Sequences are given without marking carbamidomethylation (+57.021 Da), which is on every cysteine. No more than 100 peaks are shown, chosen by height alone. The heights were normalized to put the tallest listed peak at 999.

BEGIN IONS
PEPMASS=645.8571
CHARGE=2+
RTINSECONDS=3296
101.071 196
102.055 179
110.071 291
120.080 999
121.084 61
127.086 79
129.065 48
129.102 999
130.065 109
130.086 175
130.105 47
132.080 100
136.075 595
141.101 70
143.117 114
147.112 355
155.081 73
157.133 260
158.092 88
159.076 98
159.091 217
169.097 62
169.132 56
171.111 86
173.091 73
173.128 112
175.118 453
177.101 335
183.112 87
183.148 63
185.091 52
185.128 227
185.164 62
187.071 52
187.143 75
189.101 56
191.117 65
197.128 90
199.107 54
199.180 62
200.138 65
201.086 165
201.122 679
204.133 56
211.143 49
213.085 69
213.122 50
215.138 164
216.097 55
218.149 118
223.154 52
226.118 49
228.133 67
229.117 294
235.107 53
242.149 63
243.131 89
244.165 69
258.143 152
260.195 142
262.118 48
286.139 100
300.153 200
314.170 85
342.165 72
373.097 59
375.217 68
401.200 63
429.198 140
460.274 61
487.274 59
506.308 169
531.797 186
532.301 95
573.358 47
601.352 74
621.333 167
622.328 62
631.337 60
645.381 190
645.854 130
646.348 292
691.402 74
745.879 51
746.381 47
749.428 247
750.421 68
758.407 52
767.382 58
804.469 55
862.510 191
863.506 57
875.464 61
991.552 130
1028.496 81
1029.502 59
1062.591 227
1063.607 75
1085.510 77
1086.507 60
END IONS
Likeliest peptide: DIAEIKDFIAR (99%)
Elemental formula: C58H95N15O18; Monoisotopic mass: 1289.6980 Da; Error: +1.3 ppm; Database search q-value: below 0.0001; Species: Phaeodactylum tricornutum; Observed mass: 1289.700 Da; Order not shown by the fragments: D1-I2, F8-A10
Fragment ions: 102.06 E immonium; 120.08 F immonium; 121.08 F immonium 13C; 158.09 y1-NH3; 175.12 y1; 201.12 a2; 229.12 b2; 300.15 b3; 314.17 internal IAE; 375.22 y6++; 401.20 a4; 429.20 b4; 487.27 y8-H2O++; 506.31 y4; 531.80 y9++; 532.30 y9++ 13C; 621.33 y5; 645.85 parent++; 749.43 y6; 767.38 b7-H2O; 862.51 y7; 863.51 y7 13C; 991.55 y8; 1062.59 y9

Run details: organism=Phaeodactylum tricornutum. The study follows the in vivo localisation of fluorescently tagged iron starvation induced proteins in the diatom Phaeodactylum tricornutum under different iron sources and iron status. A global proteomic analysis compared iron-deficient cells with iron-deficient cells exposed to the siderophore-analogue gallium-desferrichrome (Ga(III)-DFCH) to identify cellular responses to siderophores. Conditions of this sample: material: cells. The peptides result from digestion with trypsin. Instrument for these spectra: Q Exactive Plus.